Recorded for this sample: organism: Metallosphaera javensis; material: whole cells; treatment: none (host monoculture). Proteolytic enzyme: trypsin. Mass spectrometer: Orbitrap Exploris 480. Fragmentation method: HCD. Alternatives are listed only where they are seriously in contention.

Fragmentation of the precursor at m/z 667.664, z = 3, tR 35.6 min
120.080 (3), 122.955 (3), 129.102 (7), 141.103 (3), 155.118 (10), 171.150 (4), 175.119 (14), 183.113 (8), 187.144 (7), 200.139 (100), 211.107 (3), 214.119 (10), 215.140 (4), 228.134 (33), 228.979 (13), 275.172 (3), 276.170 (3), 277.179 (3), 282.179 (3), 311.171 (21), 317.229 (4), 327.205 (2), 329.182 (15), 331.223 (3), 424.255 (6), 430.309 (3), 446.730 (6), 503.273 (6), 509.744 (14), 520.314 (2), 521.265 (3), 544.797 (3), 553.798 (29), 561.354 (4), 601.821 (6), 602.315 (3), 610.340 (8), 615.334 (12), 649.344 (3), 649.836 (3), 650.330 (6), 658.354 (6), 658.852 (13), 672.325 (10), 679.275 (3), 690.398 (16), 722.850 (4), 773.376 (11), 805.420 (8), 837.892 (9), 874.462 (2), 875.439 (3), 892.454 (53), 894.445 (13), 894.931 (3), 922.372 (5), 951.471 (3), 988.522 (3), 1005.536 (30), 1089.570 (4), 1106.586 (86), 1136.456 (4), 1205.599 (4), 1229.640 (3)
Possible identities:
- VNLETTPIDGFSGHSDRR, highly likely, 90%
Modifications: none
Elemental formula: C84H133N27O30
Calculated mass: 1999.9712 Da
Precursor neutral mass: 1999.970 Da
Order taken from the database: P7-D9, G10-D16
Peaks accounted for: 175.119: y1 +R, 331.223: y2 +R, 509.744: y9++, 672.325: y12++ +PID, 722.850: y13++ +T, 773.376: y14++ +T, 837.892: y15++ +E, 894.445: y16++ +L, 951.471: y17++ +N, 214.119: b2 +VN, 327.205: b3 +L, 120.080: Imm-F